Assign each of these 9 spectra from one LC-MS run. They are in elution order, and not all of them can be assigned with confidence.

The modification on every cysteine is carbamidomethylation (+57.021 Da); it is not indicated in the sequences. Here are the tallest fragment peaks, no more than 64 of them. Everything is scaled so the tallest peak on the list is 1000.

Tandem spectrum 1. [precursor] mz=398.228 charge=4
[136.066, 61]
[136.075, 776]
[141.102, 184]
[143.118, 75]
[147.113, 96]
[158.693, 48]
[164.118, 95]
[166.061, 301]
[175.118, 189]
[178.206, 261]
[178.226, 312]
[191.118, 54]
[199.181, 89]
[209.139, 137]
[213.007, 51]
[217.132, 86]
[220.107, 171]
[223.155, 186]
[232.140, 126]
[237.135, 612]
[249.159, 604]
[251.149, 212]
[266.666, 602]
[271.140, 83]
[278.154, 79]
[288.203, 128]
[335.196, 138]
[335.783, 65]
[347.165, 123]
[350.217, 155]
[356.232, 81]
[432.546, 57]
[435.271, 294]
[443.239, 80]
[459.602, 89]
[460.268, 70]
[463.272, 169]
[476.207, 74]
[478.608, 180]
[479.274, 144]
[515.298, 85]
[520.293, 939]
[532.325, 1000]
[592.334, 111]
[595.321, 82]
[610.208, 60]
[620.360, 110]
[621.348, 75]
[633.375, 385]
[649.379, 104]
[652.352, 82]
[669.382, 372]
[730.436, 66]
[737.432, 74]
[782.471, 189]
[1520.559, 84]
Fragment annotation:
ion	m/z
y1 +R	175.12
y2 +I	288.20
y3 +F	435.27
y4 +P	532.33
y4(2+)	266.67
y5 +H	669.38
y5(2+)	335.20
y6 +I	782.47
b2 +VH	237.14
b3 +L	350.22
y4-NH3	515.30
y5-NH3	652.35
a2	209.14
Best candidate: VHLSEK[+114.0429]IHPFIR, 0.99

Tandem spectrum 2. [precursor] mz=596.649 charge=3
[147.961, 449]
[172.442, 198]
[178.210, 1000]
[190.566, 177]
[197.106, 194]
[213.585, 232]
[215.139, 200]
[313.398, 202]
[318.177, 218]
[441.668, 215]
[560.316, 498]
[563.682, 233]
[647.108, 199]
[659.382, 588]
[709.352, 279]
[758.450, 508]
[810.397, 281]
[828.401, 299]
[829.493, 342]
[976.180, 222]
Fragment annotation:
ion	m/z
y3 +GNK	318.18
y4 +K[+114.0429]	560.32
y5 +V	659.38
y6 +V	758.45
y7 +A	829.49
b8	828.40
b7-H2O	709.35
b8-H2O	810.40
Best candidate: TPLQESATMAVVK[+114.0429]GNK, 0.90

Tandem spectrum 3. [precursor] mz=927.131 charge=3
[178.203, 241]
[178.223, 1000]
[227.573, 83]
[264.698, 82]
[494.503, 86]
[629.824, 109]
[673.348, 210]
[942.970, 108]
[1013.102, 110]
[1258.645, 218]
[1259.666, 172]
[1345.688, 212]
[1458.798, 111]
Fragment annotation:
ion	m/z
y9	1259.67
b9	1258.65
b9(2+)	629.82
Best candidate: IK[+114.0429]NMIHMLYFDFWFQIYDLK, 0.60

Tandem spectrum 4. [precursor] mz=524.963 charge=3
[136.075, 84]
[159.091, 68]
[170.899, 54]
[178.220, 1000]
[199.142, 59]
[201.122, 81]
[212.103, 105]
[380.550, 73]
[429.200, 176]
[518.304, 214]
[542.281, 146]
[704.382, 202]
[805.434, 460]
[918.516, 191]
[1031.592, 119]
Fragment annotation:
ion	m/z
y3 +TK[+114.0429]R	518.30
y4 +W	704.38
y5 +T	805.43
y6 +I	918.52
y7 +L	1031.59
b4	429.20
b5 +I	542.28
a2	201.12
immonium W	159.09
Best candidate: IDEAILITWTK[+114.0429]R, 0.99

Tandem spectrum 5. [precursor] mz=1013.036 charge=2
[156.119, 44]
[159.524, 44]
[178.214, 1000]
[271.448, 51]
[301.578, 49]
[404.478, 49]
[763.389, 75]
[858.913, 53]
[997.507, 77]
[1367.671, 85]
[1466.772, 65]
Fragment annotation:
ion	m/z
y6	763.39
y8 +SF	997.51
y11 +QEI	1367.67
y12 +V	1466.77
Best candidate: LGFAGLVQEISFGTTK[+114.0429]DK, 0.55

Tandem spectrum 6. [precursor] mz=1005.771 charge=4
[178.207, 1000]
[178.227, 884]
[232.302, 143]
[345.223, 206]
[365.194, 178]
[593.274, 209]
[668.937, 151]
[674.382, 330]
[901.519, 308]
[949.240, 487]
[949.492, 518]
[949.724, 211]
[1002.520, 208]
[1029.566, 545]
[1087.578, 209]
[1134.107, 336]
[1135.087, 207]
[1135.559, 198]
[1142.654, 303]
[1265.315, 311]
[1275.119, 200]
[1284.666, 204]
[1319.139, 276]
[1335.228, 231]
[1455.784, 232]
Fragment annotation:
ion	m/z
y3 +GLR	345.22
y6 +SLE	674.38
y8 +NL	901.52
y9 +Q	1029.57
y10 +L	1142.65
y19(2+)	1134.11
y22(2+) +STL	1284.67
b3 +VQH	365.19
b20(2+)	1087.58
b23(2+) +SQC	1275.12
Best candidate: VQHMDLSNSVIEVSTLHGILSQCSK[+114.0429]LQNLSLEGLR, 0.90

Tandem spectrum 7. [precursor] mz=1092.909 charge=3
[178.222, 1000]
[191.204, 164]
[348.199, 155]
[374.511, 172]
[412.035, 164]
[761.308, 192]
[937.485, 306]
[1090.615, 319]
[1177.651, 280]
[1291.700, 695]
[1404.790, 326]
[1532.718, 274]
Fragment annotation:
ion	m/z
y9	1090.62
y10 +S	1177.65
y11 +N	1291.70
y12 +I	1404.79
b14	1532.72
Best candidate: KISIPVDISDSDMMLNIINSSITTK[+114.0429]AISR, 0.60

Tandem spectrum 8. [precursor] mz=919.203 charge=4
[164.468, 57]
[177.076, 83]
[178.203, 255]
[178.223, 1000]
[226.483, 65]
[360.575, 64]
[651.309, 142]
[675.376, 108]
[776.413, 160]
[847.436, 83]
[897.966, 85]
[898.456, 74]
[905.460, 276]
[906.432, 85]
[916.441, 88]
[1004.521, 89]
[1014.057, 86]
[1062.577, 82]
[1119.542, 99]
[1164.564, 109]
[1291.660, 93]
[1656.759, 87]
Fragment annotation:
ion	m/z
y6	675.38
y7 +T	776.41
y8 +E	905.46
y9 +V	1004.52
y10 +D	1119.54
b5	651.31
b7 +PV	847.44
b19(2+)	1164.56
Best candidate: SASYK[+114.0429]PVFVTEITDDLHFYVQDVETGTQLEK, 0.90

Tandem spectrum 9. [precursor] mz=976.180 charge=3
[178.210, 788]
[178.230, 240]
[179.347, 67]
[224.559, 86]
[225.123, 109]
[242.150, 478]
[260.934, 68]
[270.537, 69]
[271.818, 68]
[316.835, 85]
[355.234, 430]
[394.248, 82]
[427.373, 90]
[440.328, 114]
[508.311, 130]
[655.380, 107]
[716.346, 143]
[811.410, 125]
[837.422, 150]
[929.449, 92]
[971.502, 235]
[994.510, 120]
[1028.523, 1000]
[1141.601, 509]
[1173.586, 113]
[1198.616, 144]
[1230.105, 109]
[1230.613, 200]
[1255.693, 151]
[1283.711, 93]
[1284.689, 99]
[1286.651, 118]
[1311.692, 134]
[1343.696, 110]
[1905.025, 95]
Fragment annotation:
ion	m/z
y4	508.31
y5 +F	655.38
y9	971.50
y10 +G	1028.52
y11 +I	1141.60
y22(2+)	1230.11
y23(2+) +I	1286.65
b2 +IQ	242.15
b3 +L	355.23
b2-NH3	225.12
y22(2+) isotope	1230.61
Best candidate: IQLINNM[+15.9949]LDKVNEMIIGGGMAFTFLK, 0.45; alternatively IQLINNMLDKVNEM[+15.9949]IIGGGMAFTFLK, 0.45

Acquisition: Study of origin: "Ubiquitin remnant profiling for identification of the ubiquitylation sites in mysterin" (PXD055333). The biological material was derived from Homo sapiens. For digestion, trypsin was used. The fragmentation method was HCD, and the measurements were made on Orbitrap Fusion Lumos.